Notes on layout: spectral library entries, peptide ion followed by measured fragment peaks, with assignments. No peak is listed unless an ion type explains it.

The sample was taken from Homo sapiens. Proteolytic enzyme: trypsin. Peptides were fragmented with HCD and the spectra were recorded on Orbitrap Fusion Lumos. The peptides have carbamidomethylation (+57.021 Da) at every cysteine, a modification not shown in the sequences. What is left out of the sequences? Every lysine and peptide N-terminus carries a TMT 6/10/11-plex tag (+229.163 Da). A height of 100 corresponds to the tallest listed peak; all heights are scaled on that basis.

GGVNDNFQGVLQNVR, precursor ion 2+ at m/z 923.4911
120.080 ; intensité 5.9 <F immonium>
158.092 ; intensité 6.5 <y1-NH3>
175.118 ; intensité 36.2 <y1>
230.169 ; intensité 47.1 <tag ion>
242.149 ; intensité 6.5 <LQ internal>
257.161 ; intensité 9.2 <y2-NH3>
259.196 ; intensité 5.0 <a1>
274.186 ; intensité 7.7 <y2>
287.192 ; intensité 16.8 <b1>
316.218 ; intensité 6.8 <a2>
344.214 ; intensité 22.0 <b2>
356.194 ; intensité 7.1 <LQN internal>
371.203 ; intensité 12.5 <y3-NH3>
388.227 ; intensité 7.9 <y3>
415.287 ; intensité 29.5 <a3>
443.281 ; intensité 32.1 <b3>
516.288 ; intensité 15.6 <y4>
557.325 ; intensité 18.9 <b4>
629.370 ; intensité 24.1 <y5>
672.351 ; intensité 92.8 <b5>
728.442 ; intensité 6.0 <y6>
758.397 ; intensité 5.7 <a6>
769.374 ; intensité 5.1 <b6-NH3>
785.461 ; intensité 24.1 <y7>
786.393 ; intensité 34.8 <b6>
905.468 ; intensité 11.0 <a7>
913.516 ; intensité 14.9 <y8>
914.486 ; intensité 27.5 <precursor-H2O++>
914.978 ; intensité 93.2 <precursor-NH3++>
933.462 ; intensité 31.1 <b7>
1060.589 ; intensité 25.8 <y9>
1061.519 ; intensité 26.7 <b8>
1118.541 ; intensité 37.7 <b9>
1157.608 ; intensité 16.9 <y10-NH3>
1174.630 ; intensité 100.0 <y10>
1189.616 ; intensité 14.5 <a10>
1200.592 ; intensité 7.9 <b10-NH3>
1217.608 ; intensité 39.4 <b10>
1289.655 ; intensité 17.3 <y11>
1330.692 ; intensité 21.0 <b11>
1403.701 ; intensité 24.2 <y12>
How sure: almost certain

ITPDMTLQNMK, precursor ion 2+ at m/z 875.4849
230.170 ; intensité 100.0 <tag ion>
315.260 ; intensité 33.0 <a1>
343.255 ; intensité 46.2 <b1>
344.128 ; intensité 4.0 <PDM internal>
376.277 ; intensité 30.8 <y1>
416.309 ; intensité 7.6 <a2>
444.303 ; intensité 41.6 <b2>
507.317 ; intensité 12.7 <y2>
621.361 ; intensité 19.6 <y3>
656.382 ; intensité 28.7 <b4>
749.417 ; intensité 15.0 <y4>
787.433 ; intensité 5.9 <b5>
862.500 ; intensité 11.8 <y5>
866.483 ; intensité 10.7 <precursor-H2O++>
866.973 ; intensité 10.7 <precursor-NH3++>
888.468 ; intensité 7.7 <b6>
963.553 ; intensité 10.0 <y6>
1001.551 ; intensité 10.8 <b7>
1094.589 ; intensité 21.5 <y7>
1129.611 ; intensité 7.6 <b8>
1209.618 ; intensité 4.9 <y8>
1243.657 ; intensité 7.3 <b9>
1289.629 ; intensité 6.1 <y9-NH3>
1306.664 ; intensité 38.9 <y9>
1374.683 ; intensité 3.9 <b10>
1389.705 ; intensité 4.0 <y10-H2O>
1407.712 ; intensité 21.6 <y10>
How sure: almost certain

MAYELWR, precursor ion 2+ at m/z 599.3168
136.076 ; intensité 25.1 <Y immonium>
158.092 ; intensité 6.7 <y1-NH3>
159.091 ; intensité 39.0 <W immonium>
175.119 ; intensité 37.9 <y1>
230.170 ; intensité 100.0 <tag ion>
344.172 ; intensité 7.5 <y2-NH3>
361.208 ; intensité 7.6 <b1>
432.250 ; intensité 7.9 <b2>
474.278 ; intensité 5.4 <y3>
595.315 ; intensité 10.2 <b3>
696.360 ; intensité 7.4 <a4>
724.358 ; intensité 40.8 <b4>
837.438 ; intensité 33.7 <b5>
How sure: almost certain